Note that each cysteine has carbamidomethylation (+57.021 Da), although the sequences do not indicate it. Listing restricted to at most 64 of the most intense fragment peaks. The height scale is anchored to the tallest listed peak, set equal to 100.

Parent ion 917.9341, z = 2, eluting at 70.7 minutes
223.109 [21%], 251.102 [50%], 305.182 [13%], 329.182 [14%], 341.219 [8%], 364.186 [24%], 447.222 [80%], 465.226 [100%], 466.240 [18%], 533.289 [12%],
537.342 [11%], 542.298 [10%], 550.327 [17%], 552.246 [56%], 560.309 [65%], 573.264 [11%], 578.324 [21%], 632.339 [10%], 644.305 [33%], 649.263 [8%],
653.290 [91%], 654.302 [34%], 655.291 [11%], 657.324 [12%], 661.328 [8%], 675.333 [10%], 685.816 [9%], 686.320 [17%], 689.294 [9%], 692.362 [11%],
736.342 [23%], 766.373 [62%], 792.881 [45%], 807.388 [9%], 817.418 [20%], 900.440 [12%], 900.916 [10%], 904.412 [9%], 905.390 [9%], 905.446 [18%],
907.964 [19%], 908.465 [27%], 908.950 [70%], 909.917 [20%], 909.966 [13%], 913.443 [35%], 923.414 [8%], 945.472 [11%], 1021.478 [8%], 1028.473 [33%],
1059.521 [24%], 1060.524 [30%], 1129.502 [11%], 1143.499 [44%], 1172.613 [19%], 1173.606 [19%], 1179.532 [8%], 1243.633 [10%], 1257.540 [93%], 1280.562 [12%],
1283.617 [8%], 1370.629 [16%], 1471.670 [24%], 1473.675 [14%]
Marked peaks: y3 +TGK 305.18, y5 +SC 552.25, y6 +T 653.29, y7 +L 766.37, y8 +F 913.44, y9 +D 1028.47, y10 +D 1143.50, y11 +N 1257.54, y12^2 +L 685.82, y13 +T 1471.67, y13^2 736.34, y14^2 +I 792.88, b2 +SY 251.10, b3 +I 364.19, b5 +TL 578.32, b6 +N 692.36, b7 +D 807.39, b11 1283.62, b4-18 447.22, b5-18 560.31, b6-17 675.33, b8-18 904.41, b8-17 905.39, a2 223.11, a5 550.33
Ranked matches:
1) SYITLNDDFLTSCTGK (0.99)
Modifications: only the fixed ones; Molecular formula: C79H123N19O29S; Calculated mass: 1833.8455 Da; Cleavages seen: 11 of 15; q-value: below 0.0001
Probably mixed in: QLSFNALNQWNEQIK, charge 2, m/z 916.97; its peaks: b3 329.18, b6 661.33, y6 817.42, y7 945.47, y8 1059.52

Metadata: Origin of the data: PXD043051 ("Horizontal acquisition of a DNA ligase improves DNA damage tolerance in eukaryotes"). Species sampled: Adineta vaga. The sample: material: whole animal soluble protein extract. Protease: trypsin. Instrument: timsTOF Pro.